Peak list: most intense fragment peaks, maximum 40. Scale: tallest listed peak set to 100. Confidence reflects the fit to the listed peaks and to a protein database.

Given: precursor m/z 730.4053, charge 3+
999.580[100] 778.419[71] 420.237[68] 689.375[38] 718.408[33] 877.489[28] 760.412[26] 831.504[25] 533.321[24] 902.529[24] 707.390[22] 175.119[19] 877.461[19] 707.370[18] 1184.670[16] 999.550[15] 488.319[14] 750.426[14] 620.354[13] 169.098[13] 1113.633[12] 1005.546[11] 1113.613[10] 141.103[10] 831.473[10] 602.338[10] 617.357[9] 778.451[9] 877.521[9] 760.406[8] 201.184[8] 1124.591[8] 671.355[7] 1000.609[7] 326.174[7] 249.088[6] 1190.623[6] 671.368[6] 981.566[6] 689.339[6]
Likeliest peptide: [iTRAQ8plex]-DISSAVQANPALTELSLR (firm)
Modified residues: an iTRAQ 8-plex tag on the N-terminus
Precursor error: -3.0 ppm
Share of listed intensity explained: 80%
Bond coverage: 15 of 17
Protein: Ribonuclease inhibitor (Rnh1, Q91VI7)
Location: 42-59
Protein's organism: Mus musculus
Measured neutral mass: 2188.194 Da
Residues whose order the peaks leave open: L15-L17
Assignments:
- y9+, 999.58
- b5+, 778.42
- b1+, 420.24
- b4-H2O+, 689.38
- y6+, 718.41
- b6+, 877.49
- b5-H2O+, 760.41
- y7+, 831.50
- b2+, 533.32
- y8+, 902.53
- b4+, 707.39
- y1+, 175.12
- y11+, 1184.67
- y4+, 488.32
- a5+, 750.43
- b3+, 620.35
- int(PA), 169.10
- y10+, 1113.63
- b7+, 1005.55
- int(PA-CO), 141.10
- b3-H2O+, 602.34
- y5+, 617.36
- b9+, 1190.62
- y9-H2O+, 981.57

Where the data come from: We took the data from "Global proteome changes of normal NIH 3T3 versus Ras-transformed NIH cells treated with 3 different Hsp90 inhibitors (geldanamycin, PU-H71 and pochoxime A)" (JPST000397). The sample was taken from Mus musculus. The sample: material: cultured fibroblast cells; time: 24 h treatment; medium: DMEM with 10% fetal bovine serum; mixed in run: normal NIH-3T3 and Ras-transformed NIH-3T3 cells treated with vehicle (DMSO), geldanamycin, PU-H71 or pochoxime A. Proteolysis: trypsin. Acquisition instrument: TripleTOF 5600.